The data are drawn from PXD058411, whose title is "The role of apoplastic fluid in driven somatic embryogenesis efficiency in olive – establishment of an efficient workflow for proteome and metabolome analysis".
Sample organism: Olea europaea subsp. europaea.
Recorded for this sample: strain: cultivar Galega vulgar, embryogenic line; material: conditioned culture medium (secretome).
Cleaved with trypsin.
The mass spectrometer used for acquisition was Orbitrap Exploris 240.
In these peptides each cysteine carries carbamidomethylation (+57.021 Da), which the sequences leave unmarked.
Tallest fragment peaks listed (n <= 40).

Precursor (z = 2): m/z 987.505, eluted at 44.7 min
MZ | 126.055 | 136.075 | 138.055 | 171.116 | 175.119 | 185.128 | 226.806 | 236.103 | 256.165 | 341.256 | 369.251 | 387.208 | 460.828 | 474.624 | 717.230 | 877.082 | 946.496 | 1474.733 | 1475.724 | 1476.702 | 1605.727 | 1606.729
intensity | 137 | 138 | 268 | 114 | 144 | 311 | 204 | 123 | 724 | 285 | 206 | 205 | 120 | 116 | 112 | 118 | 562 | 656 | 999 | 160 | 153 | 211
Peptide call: LAAIMPDTTNPPSYVLDR [high]
Mods: none
Molecular formula: C87H140N22O28S
Intensity explained: 70%
Backbone bonds with an ion: 6 of 17
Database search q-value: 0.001
Source protein: AB hydrolase-1 domain-containing protein (OLEA9_A059030, A0A8S0R9R4)
Protein positions: 106-123
Species: Olea europaea
Neutral mass: 1972.995 Da
Specificity: one end was not made by the enzyme
Order not shown by the fragments: L1-A2, P6-N10, P11-D17
Fragment ions:
136.075,imm Y
175.119,y1
185.128,b2
256.165,b3
341.256,a4
369.251,b4
387.208,int(AAIM)
946.496,y8
1474.733,y13
1475.724,y13 isotope